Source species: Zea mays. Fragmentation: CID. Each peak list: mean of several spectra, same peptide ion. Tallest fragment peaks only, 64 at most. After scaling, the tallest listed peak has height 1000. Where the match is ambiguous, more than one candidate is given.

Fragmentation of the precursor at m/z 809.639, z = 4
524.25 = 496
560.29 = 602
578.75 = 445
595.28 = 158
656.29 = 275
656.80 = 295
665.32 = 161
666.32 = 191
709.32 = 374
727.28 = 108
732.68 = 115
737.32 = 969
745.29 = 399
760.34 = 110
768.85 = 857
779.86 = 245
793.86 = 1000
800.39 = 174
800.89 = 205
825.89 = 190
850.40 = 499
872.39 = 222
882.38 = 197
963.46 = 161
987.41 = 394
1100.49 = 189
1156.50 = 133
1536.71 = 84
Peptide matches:
  HYYGSHPSINPYGIIPAGPNIDYNAPHDR (fairly high)
Elemental formula: C147H207N41O43 | Bond coverage: 12 of 28 | Order not fixed by the main ion series: H1-H6, P7-N10, P11-G13, P16-G18, P19-N20, P26-R29
Labelled peaks:
- y4, 524.25
- b10(2+), 578.75
- y5, 595.28
- y11(2+), 656.29
- y11(2+) iso1, 656.80
- y6, 709.32
- b6-H2O, 727.28
- b13(2+), 737.32
- b6, 745.29
- y14-NH3(2+), 760.34
- y14(2+), 768.85
- b14(2+), 793.86
- b15(2+), 850.40
- y7, 872.39
- y8, 987.41
- y9, 1100.49
- b10, 1156.50